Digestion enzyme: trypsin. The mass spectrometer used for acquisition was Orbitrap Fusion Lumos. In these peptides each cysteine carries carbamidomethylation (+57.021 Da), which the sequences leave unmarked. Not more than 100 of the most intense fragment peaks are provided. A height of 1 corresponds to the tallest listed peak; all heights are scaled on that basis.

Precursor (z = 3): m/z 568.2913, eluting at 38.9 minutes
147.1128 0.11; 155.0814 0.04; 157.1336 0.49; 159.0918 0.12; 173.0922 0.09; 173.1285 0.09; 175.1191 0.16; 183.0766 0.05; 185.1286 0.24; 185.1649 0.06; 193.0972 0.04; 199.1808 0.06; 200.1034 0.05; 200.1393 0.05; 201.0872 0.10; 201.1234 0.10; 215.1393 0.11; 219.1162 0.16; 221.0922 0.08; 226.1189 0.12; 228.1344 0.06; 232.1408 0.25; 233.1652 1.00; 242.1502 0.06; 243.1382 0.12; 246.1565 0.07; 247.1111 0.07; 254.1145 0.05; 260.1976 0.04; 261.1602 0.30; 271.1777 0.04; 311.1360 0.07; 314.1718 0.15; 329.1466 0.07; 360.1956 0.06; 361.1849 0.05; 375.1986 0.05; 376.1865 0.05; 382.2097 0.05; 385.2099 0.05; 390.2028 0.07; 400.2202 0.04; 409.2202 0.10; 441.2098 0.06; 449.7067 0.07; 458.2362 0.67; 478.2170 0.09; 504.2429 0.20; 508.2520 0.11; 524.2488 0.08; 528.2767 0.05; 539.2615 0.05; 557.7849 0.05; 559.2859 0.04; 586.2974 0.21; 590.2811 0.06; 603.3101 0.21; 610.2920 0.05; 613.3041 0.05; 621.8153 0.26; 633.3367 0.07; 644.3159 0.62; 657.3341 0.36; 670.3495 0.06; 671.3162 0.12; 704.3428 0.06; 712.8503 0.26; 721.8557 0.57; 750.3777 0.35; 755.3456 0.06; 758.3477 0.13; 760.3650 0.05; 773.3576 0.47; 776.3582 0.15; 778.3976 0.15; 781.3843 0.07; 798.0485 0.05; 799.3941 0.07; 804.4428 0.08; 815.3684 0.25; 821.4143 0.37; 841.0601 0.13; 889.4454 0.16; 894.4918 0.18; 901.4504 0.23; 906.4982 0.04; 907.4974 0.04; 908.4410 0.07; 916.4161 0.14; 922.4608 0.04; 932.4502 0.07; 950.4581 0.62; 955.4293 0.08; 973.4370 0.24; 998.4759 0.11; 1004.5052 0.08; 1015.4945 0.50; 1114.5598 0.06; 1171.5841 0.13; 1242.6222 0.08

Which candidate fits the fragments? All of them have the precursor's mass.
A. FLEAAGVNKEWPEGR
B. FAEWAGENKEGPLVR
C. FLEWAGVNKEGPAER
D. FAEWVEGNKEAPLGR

It's A: FLEAAGVNKEWPEGR.

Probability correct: 99%
Fragment matches: y1 175.1191; y2 232.1408; y3 361.1849; y4 458.2362; y5 644.3159; y6 773.3576; y7 901.4504; y8 1015.4945; y8^2+ 508.2520; y9 1114.5598; y9^2+ 557.7849; y10 1171.5841; y10^2+ 586.2974; y11 1242.6222; y11^2+ 621.8153; y12^2+ 657.3341; y13^2+ 721.8557; y14^2+ 778.3976; b2 261.1602; b3 390.2028; y4-NH3 441.2098; y6-H2O 755.3456; y8-NH3 998.4759; y11-NH3^2+ 613.3041; y13-H2O^2+ 712.8503; a2 233.1652; internal EA-CO 173.0922; internal EA-H2O 183.0766; internal AAG 200.1034; internal EA 201.0872; internal AGV 228.1344; internal LEA 314.1718; internal EAAG 329.1466; internal LEAA 385.2099; imm W 159.0918